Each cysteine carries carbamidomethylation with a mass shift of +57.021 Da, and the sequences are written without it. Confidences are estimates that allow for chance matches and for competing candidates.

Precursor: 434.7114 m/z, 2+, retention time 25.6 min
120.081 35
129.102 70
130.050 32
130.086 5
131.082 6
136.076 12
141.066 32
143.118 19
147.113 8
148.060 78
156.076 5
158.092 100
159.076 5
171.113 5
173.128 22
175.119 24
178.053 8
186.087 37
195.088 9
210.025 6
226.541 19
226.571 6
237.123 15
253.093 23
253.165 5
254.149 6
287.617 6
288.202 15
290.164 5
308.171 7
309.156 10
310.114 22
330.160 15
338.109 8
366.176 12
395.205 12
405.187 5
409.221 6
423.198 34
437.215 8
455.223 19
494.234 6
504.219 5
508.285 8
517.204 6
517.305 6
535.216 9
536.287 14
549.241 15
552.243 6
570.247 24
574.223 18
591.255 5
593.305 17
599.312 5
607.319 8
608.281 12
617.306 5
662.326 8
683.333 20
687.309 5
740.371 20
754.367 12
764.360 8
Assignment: NAIDHGIE
Match probability: 99%
Not ruled out: none in contention
Modified residues: none; Elemental formula: C36H57N11O14; Calculated monoisotopic mass: 867.4086 Da; Precursor mass error: -0.5 ppm; Bonds covered: 6 of 7; Organism: Fervidobacterium pennivorans; Observed mass: 867.408 Da; Residues whose order the peaks leave open: H5-G6
Marked peaks:
148.060 → y1 +E
455.223 → y4 +HGI
570.247 → y5 +D
683.333 → y6 +I
754.367 → y7 +A
186.087 → b2 +NA
608.281 → b6
130.050 → y1-H2O
437.215 → y4-H2O
552.243 → y5-H2O
591.255 → b6-NH3
158.092 → a2
308.171 → internal-HGI
310.114 → internal-DHG
366.176 → internal-IDH
423.198 → internal-IDHG

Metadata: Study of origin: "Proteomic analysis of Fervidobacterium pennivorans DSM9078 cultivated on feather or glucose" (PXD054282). The origin of the sample is Fervidobacterium pennivorans DSM 9078. Conditions of this sample: strain: DSM 9078; genome: CP003260. For digestion, trypsin was used. Tandem mass spectra were obtained on Orbitrap Exploris 480.